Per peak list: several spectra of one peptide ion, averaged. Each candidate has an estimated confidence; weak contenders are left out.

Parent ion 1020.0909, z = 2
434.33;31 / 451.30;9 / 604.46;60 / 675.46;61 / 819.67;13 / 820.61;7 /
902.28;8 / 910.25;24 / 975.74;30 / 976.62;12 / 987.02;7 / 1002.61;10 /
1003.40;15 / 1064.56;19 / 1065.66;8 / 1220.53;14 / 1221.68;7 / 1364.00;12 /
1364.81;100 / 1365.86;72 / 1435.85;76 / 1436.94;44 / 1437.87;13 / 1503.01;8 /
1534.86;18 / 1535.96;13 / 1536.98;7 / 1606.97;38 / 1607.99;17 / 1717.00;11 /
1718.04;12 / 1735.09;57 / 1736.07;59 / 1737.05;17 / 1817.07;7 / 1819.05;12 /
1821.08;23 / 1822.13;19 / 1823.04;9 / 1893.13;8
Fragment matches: 1364.81 -> y(9); 1435.85 -> y(10); 1365.86 -> y(9) 13C; 675.46 -> b(4); 604.46 -> b(3); 1436.94 -> y(10) 13C; 434.33 -> b(1); 975.74 -> y(6); 1064.56 -> b(7); 1534.86 -> y(11); 819.67 -> y(5); 1535.96 -> y(11) 13C; 976.62 -> y(6) 13C; 451.30 -> y(1); 1065.66 -> b(7) 13C; 820.61 -> y(5) 13C
First choice: [+304.2054]-EAVAPYERPALSK[+304.2054]
Match confidence: very strong, 99%
Calculated mass: 2038.1672 Da | Backbone bonds with an ion: 7 of 12 | Protein: Monodehydroascorbate reductase 1, peroxisomal (MDAR1, Q9LFA3) | Taxon: Arabidopsis thaliana

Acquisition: The origin of the sample is Arabidopsis thaliana. Peptides were fragmented with CID. Low-resolution MS/MS; allow 0.5 m/z on fragment masses.